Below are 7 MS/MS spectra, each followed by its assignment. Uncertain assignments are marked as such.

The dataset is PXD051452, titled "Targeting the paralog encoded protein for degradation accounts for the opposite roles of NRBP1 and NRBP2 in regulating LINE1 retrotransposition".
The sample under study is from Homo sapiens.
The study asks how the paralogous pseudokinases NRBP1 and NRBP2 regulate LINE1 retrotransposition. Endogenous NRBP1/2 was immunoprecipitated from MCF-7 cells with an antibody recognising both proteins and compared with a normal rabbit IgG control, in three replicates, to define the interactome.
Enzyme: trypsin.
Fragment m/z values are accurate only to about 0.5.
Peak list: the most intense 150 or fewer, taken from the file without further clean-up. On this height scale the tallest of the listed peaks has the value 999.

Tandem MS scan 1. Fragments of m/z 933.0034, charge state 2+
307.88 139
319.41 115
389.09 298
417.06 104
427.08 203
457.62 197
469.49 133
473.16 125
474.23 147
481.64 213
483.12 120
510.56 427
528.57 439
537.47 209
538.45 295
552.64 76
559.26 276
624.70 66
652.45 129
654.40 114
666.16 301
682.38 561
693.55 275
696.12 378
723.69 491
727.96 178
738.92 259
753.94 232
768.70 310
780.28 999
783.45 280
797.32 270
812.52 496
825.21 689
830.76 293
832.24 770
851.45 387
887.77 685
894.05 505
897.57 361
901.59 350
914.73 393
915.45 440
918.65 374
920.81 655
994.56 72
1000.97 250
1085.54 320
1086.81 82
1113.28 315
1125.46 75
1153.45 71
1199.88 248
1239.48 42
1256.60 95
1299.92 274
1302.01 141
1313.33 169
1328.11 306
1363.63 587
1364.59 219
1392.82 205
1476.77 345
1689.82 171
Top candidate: (+26.02)-TFNLPLLM(+15.99)LGGGGYTIR
Assignment confidence: highly likely
Peaks accounted for: 389.09 b3 or y3, 474.23 a4, 624.70 y12-H2O^2+, 666.16 y6, 682.38 y13^2+, 738.92 y14^2+, 780.28 y8, 797.32 a7, 825.21 b7, 1085.54 b9, 1125.46 b10-NH3, 1153.45 y11, 1239.48 b12-NH3, 1256.60 b12, 1363.63 y13, 1364.59 y13 13C, 1476.77 y14

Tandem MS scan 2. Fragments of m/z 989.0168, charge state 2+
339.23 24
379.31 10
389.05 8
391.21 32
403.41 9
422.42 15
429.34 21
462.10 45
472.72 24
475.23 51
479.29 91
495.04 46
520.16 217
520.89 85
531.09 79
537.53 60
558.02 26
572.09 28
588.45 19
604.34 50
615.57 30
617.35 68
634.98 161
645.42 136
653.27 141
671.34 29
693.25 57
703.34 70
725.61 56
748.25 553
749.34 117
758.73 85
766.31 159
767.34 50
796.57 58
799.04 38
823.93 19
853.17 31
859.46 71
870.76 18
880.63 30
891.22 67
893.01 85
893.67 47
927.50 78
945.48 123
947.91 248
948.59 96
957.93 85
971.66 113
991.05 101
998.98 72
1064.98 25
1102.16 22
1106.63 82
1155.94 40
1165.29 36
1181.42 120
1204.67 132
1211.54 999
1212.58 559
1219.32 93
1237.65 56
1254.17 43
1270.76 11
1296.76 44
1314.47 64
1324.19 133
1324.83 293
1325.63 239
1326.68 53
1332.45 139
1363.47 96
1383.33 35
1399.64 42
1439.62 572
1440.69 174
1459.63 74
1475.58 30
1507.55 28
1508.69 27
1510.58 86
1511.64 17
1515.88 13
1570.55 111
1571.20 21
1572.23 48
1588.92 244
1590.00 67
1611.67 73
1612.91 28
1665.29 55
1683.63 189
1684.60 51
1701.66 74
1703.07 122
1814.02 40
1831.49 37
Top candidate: AFM(+15.99)TADLPNELIE(+14.02)LLEK
Assignment confidence: highly likely
Peaks accounted for: 520.16 b5-H2O, 558.02 y9^2+, 645.42 y5, 653.27 b6, 748.25 b7-H2O, 749.34 b7-H2O 13C, 758.73 y6, 766.31 b7, 767.34 b7 13C, 1106.63 b10, 1211.54 y10, 1212.58 y10 13C, 1219.32 b11, 1324.83 y11, 1325.63 y11 13C, 1332.45 b12, 1439.62 y12, 1440.69 y12 13C, 1475.58 b13, 1510.58 y13, 1511.64 y13 13C, 1588.92 b14, 1590.00 b14 13C, 1814.02 b16-NH3

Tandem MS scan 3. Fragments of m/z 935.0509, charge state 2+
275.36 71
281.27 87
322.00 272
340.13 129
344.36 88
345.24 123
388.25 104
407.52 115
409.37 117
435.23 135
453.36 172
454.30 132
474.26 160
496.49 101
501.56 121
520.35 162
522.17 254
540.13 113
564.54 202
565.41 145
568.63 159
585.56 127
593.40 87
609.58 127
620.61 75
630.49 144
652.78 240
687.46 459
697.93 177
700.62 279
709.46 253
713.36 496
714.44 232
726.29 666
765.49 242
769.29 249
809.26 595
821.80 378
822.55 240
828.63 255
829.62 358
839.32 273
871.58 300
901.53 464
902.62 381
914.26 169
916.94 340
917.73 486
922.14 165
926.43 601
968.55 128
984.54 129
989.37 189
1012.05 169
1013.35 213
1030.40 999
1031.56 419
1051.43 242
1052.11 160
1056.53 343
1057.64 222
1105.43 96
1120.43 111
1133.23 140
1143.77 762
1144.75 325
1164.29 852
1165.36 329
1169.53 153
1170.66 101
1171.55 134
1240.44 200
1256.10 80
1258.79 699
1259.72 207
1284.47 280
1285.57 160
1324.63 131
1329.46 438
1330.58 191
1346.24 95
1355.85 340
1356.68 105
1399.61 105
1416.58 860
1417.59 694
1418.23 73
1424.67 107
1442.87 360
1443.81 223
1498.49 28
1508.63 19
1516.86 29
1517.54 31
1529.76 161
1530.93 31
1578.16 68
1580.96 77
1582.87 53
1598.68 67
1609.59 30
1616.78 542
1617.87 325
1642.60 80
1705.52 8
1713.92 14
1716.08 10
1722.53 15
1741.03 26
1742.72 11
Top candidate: (+26.02)-ILSISADIETIGEILKK
Assignment confidence: about even
Peaks accounted for: 275.36 y2, 322.00 b3-H2O, 340.13 b3, 388.25 y3, 435.23 b4-H2O, 453.36 b4, 522.17 b5-H2O, 540.13 b5, 593.40 b6-H2O, 630.49 y5, 687.46 y6, 726.29 b7, 765.49 y14^2+, 809.26 y15^2+, 839.32 b8, 901.53 y8, 968.55 b9, 1030.40 y9, 1031.56 y9 13C, 1051.43 b10-H2O, 1143.77 y10, 1144.75 y10 13C, 1258.79 y11, 1259.72 y11 13C, 1329.46 y12, 1330.58 y12 13C, 1399.61 y13-NH3, 1416.58 y13, 1417.59 y13 13C, 1529.76 y14, 1530.93 y14 13C, 1598.68 y15-H2O, 1616.78 y15, 1617.87 y15 13C

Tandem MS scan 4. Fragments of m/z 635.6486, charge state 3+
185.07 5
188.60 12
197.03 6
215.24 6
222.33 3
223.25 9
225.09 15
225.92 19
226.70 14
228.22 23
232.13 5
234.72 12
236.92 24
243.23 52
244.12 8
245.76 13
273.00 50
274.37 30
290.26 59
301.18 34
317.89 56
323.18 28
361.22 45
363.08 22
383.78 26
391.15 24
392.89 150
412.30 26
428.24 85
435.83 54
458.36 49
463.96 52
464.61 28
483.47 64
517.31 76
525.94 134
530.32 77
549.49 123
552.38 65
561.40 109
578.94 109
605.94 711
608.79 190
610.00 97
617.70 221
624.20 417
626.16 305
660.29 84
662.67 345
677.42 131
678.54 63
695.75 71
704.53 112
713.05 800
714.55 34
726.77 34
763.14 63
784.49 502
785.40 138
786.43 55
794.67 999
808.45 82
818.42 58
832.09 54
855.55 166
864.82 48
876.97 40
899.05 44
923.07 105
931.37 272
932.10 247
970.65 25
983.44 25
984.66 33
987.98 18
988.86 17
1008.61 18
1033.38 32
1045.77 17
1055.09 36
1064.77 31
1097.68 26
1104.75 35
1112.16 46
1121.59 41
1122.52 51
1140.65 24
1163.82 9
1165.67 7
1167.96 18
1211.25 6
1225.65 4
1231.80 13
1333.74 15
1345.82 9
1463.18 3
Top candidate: (+26.02)-QYYTLLNQAPDM(+15.99)LHR
Assignment confidence: more likely than not
Peaks accounted for: 290.26 a2, 301.18 b2-NH3, 392.89 y6^2+, 428.24 y7^2+, 525.94 b8^2+, 549.49 y9^2+, 552.38 b9-H2O^2+, 561.40 b9^2+, 605.94 y10^2+, 662.67 y11^2+, 677.42 b5-H2O, 678.54 b5-H2O 13C, 713.05 y12^2+, 784.49 y6, 785.40 y6 13C, 794.67 y13^2+, 808.45 b6, 855.55 y7, 983.44 y8, 1097.68 y9, 1121.59 b9, 1333.74 b11

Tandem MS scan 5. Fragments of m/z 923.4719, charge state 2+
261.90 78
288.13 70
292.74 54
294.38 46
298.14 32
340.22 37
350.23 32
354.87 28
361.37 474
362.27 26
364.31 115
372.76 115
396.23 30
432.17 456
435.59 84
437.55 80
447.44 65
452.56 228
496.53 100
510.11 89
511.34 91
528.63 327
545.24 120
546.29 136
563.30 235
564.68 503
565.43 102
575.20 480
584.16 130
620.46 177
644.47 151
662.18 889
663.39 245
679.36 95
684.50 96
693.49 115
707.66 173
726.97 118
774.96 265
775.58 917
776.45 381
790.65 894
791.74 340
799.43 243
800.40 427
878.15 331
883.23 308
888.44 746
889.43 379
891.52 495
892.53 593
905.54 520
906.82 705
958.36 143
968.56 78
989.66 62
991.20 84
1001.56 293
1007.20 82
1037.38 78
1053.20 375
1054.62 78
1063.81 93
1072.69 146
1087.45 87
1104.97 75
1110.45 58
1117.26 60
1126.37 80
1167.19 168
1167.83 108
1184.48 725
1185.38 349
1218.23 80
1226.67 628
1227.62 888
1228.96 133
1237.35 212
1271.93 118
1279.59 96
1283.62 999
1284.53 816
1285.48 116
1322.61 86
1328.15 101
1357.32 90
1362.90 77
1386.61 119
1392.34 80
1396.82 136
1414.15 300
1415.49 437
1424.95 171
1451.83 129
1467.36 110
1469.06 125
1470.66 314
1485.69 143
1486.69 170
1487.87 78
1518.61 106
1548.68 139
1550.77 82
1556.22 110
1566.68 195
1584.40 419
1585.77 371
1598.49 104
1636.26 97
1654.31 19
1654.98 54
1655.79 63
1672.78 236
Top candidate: TM(+15.99)QGEGPQLLLSE(+14.02)AVSR
Assignment confidence: highly likely
Peaks accounted for: 432.17 y4, 565.43 y10^2+, 575.20 y5, 662.18 y6, 799.43 y15^2+, 888.44 y8, 889.43 y8 13C, 958.36 b9, 1001.56 y9, 1184.48 b11, 1185.38 b11 13C, 1226.67 y11, 1283.62 y12, 1284.53 y12 13C, 1386.61 a13, 1485.69 b14, 1566.68 b15-H2O

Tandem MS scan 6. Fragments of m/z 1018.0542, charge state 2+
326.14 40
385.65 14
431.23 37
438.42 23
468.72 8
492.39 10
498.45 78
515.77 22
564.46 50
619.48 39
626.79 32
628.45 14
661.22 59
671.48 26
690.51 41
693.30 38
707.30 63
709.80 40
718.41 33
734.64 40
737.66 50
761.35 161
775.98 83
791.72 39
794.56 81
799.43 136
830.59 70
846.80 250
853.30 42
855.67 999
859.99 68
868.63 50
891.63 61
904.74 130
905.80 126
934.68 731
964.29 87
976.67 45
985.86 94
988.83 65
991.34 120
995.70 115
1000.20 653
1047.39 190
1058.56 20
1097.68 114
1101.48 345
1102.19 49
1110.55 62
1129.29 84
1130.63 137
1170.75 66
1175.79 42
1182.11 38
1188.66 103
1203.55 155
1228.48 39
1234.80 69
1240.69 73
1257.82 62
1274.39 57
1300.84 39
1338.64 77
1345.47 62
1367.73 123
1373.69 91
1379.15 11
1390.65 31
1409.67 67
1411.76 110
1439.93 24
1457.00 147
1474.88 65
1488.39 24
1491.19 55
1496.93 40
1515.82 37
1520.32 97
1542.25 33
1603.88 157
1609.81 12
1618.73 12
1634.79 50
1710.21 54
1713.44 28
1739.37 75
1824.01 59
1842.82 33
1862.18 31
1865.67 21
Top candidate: (+26.02)-ALDPPQLQVISNAM(+15.99)NLLR
Assignment confidence: highly likely
Peaks accounted for: 326.14 b3, 761.35 b7, 855.67 y15^2+, 934.68 y8, 1047.39 y9, 1101.48 b10, 1188.66 b11, 1373.69 b13, 1515.82 y13, 1634.79 b15, 1842.82 b17-H2O

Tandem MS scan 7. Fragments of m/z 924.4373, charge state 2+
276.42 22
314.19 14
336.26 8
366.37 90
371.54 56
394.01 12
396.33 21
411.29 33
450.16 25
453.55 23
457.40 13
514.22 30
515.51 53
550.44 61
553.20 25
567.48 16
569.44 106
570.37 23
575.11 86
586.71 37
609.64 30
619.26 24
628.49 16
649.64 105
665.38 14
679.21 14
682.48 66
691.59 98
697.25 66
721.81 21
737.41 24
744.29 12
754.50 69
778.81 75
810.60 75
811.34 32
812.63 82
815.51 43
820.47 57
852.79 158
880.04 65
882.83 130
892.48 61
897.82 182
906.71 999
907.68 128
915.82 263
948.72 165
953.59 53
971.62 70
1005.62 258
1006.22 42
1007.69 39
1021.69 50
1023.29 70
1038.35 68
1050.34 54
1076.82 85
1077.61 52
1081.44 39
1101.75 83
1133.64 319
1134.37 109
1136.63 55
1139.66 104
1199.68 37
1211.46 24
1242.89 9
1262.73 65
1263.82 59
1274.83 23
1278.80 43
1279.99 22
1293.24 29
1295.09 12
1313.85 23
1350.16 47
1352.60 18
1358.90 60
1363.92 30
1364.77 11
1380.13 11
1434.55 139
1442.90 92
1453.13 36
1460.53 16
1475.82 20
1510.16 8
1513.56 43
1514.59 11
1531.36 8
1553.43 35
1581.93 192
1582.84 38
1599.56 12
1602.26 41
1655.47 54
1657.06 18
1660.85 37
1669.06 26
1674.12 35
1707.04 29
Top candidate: (+42.01)-HSFATEGAGAVENFAAAR
Assignment confidence: highly likely
Peaks accounted for: 396.33 b3-H2O, 569.44 b5-NH3, 570.37 b5-NH3 13C, 649.64 y6, 682.48 y14^2+, 754.50 b7-H2O, 815.51 a8, 915.82 p-H2O^2+, 948.72 y9, 953.59 b10-H2O, 971.62 b10, 1005.62 y10, 1076.82 y11, 1133.64 y12, 1199.68 b12, 1262.73 y13, 1263.82 y13 13C, 1313.85 b13, 1363.92 y14, 1364.77 y14 13C, 1442.90 b14-H2O, 1581.93 y16, 1582.84 y16 13C, 1669.06 y17, 1674.12 b17